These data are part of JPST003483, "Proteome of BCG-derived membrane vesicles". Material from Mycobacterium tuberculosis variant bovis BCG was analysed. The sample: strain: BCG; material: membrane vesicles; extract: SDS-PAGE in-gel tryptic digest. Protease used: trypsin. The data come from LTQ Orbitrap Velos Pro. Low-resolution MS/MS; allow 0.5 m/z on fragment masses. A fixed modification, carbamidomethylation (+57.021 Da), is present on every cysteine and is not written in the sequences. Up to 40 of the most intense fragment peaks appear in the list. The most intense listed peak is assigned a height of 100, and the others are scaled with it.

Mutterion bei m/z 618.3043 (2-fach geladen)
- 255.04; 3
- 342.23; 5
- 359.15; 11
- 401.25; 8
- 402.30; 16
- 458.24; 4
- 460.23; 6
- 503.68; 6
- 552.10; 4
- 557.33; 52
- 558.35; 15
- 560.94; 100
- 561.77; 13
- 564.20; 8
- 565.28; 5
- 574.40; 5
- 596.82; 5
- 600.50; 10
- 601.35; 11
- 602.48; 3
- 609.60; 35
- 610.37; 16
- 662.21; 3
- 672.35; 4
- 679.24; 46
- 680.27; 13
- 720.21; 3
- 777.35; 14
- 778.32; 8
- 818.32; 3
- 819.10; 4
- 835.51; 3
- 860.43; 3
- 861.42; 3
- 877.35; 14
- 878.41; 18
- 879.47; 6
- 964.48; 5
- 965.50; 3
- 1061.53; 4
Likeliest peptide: DREYDVVPSR
Confidence in the match: confident, 99%
Next best: n/a
Modified residues: none
Elemental formula: C52H82N16O19
Theoretical neutral mass: 1234.5942 Da
Precursor mass error: -0.1 ppm
Backbone bonds with an ion: 8 of 9
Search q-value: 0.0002
Peak labels: 255.04 = b2-NH3, 342.23 = y3-NH3, 359.15 = y3, 401.25 = b3, 458.24 = y4, 557.33 = y5, 558.35 = y5+i, 560.94 = y9(2+), 564.20 = b4, 609.60 = precursor-H2O(2+), 662.21 = b5-NH3, 672.35 = y6, 679.24 = b5, 680.27 = b5+i, 778.32 = b6, 818.32 = y7-NH3, 835.51 = y7, 860.43 = b7-NH3, 877.35 = b7, 964.48 = y8, 965.50 = y8+i, 1061.53 = b9